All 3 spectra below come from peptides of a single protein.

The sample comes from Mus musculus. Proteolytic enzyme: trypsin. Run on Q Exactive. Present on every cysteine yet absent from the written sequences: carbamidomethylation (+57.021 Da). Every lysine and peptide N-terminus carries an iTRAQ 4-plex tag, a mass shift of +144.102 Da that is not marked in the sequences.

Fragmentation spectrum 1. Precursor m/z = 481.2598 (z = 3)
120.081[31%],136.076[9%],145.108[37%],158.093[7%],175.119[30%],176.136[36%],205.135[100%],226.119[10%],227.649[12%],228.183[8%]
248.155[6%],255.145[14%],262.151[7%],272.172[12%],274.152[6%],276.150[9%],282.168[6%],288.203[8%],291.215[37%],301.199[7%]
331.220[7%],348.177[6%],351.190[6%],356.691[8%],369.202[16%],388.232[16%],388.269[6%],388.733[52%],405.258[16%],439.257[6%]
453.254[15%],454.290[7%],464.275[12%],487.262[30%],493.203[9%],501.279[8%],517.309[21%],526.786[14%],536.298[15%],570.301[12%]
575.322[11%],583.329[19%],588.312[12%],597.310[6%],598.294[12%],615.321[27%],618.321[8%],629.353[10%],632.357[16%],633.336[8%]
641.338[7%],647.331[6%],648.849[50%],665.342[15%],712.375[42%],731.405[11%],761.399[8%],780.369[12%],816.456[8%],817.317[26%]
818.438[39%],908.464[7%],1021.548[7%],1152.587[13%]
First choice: HSIFTPQTNPR
Chance of being right: 0.99
Marked peaks:
- 175.119: y1
- 272.172: y2
- 487.262: y4
- 615.321: y5
- 712.375: y6
- 356.691: y6 2+
- 282.168: b1
- 369.202: b2
- 629.353: b4
- 158.093: y1-NH3
- 255.145: y2-NH3
- 597.310: y5-H2O
- 598.294: y5-NH3
- 348.177: y6-NH3 2+
- 351.190: b2-H2O
- 464.275: b3-H2O
- 1152.587: b9-H2O
- 454.290: a3
- 120.081: immonium F
- 145.108: intact tag

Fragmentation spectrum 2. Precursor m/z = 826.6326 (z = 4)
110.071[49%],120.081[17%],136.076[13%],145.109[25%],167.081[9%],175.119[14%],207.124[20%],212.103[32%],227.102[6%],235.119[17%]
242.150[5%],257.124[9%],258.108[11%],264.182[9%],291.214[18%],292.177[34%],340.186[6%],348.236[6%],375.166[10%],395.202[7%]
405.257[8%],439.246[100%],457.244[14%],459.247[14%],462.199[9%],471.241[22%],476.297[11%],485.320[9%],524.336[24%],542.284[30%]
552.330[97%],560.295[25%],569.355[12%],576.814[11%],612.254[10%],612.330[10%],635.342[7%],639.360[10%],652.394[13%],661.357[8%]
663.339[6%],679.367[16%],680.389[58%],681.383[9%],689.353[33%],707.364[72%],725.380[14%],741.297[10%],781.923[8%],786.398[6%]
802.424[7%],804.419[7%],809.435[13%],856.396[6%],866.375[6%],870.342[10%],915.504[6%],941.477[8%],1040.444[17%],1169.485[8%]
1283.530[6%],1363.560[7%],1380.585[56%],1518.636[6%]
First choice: WGATFPHVPNYSPSTHPNEGLEENYCR
Chance of being right: 0.99
Marked peaks:
- 175.119: y1
- 612.254: y4
- 741.297: y5
- 870.342: y6
- 1040.444: y8
- 1169.485: y9
- 1283.530: y10
- 1380.585: y11
- 459.247: b3
- 560.295: b4
- 707.364: b5
- 804.419: b6
- 941.477: b7
- 471.241: b7 2+
- 1363.560: y11-NH3
- 542.284: b4-H2O
- 689.353: b5-H2O
- 786.398: b6-H2O
- 679.367: a5
- 375.166: internal PNY
- 462.199: internal PNYS
- 110.071: immonium H
- 120.081: immonium F
- 136.076: immonium Y
- 145.109: intact tag

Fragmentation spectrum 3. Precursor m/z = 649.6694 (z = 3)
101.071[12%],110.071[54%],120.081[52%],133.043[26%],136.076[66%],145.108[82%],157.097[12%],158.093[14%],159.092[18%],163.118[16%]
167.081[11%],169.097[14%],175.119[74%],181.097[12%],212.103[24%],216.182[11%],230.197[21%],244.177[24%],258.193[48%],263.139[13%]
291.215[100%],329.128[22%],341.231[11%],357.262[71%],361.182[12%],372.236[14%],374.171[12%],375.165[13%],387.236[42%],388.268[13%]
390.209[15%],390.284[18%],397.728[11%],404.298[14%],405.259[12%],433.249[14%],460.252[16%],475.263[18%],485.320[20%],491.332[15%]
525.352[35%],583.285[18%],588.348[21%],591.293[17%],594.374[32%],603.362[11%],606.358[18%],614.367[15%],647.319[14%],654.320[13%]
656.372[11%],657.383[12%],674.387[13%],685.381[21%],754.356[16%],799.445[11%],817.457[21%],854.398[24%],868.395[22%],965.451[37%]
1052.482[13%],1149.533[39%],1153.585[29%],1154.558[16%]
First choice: VIPACLPSPNYMVADR
Chance of being right: 0.99
Marked peaks:
- 175.119: y1
- 361.182: y3
- 181.097: y3 2+
- 460.252: y4
- 591.293: y5
- 754.356: y6
- 868.395: y7
- 965.451: y8
- 1052.482: y9
- 1149.533: y10
- 244.177: b1
- 357.262: b2
- 525.352: b4
- 685.381: b5
- 158.093: y1-NH3
- 216.182: a1
- 657.383: a5
- 329.128: internal PAC
- 375.165: internal PNY
- 133.043: immonium C(cam)
- 136.076: immonium Y
- 145.108: intact tag

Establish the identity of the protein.
Plasminogen (Plg, P20918).

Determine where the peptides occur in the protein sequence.
WGATFPHVPNYSPSTHPNEGLEENYCR (127-153), HSIFTPQTNPR (513-523), VIPACLPSPNYMVADR (683-698).

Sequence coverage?
That is 54 of 812 residues, so 7%.